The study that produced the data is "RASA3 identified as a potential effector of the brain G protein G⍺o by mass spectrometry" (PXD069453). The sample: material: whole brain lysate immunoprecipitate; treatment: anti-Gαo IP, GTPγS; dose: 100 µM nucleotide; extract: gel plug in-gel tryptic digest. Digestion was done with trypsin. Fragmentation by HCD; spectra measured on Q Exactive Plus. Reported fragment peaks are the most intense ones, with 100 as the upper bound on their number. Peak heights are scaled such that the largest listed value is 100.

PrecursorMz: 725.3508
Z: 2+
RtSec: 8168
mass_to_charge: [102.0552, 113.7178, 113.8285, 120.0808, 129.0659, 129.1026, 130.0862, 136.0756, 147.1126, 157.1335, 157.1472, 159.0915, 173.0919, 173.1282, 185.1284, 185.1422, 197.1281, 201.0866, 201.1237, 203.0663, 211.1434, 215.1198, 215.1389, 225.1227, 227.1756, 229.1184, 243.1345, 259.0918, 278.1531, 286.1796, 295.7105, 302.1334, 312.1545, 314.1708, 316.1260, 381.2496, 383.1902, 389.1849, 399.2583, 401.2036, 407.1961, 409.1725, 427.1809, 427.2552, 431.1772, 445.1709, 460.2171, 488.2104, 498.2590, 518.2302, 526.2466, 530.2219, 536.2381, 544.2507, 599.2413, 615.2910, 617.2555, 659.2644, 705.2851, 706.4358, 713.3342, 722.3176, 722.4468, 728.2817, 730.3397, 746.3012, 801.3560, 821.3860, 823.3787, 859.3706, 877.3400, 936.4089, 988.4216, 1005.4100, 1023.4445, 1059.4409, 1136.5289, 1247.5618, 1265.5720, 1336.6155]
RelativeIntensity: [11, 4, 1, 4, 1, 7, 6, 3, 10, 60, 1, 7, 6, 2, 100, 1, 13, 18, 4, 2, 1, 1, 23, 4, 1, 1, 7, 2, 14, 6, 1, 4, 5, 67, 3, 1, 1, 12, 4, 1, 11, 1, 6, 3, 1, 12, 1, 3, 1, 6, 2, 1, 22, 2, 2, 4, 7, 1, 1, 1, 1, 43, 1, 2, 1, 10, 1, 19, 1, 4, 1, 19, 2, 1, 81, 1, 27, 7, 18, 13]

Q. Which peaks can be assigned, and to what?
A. 147.1126 y1 +K, 278.1531 y2 +M, 407.1961 y3 +E, 536.2381 y4 +E, 722.3176 y5 +W, 821.3860 y6 +V, 936.4089 y7 +D, 1023.4445 y8 +S, 1136.5289 y9 +I, 1265.5720 y10 +E, 1336.6155 y11 +A, 185.1284 b2 +LA, 314.1708 b3 +E, 427.2552 b4 +I, 129.1026 y1-H2O, 130.0862 y1-NH3, 389.1849 y3-H2O, 518.2302 y4-H2O, 705.2851 y5-NH3, 1247.5618 y10-H2O, 157.1335 a2, 286.1796 a3, 399.2583 a4, 173.0919 internal AE-CO, 173.1282 internal IS-CO, 201.0866 internal AE, 201.1237 internal IS, 203.0663 internal SD, 215.1389 internal EI-CO, 225.1227 internal EI-H2O, 243.1345 internal EI, 259.0918 internal EE, 302.1334 internal SDV, 401.2036 internal AEIS, 445.1709 internal WEE, 488.2104 internal SDVW, 530.2219 internal DVWE, 102.0552 E immonium, 159.0915 W immonium

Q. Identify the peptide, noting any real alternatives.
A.
1. LAEISDVWEEMK [99%]

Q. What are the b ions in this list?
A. b2, b3 and b4.

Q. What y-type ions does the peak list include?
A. y1, y2, y3, y4, y5, y6, y7, y8, y9, y10 and y11.

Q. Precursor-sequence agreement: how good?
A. The calculated m/z is 725.3501, so the error is +0.9 ppm.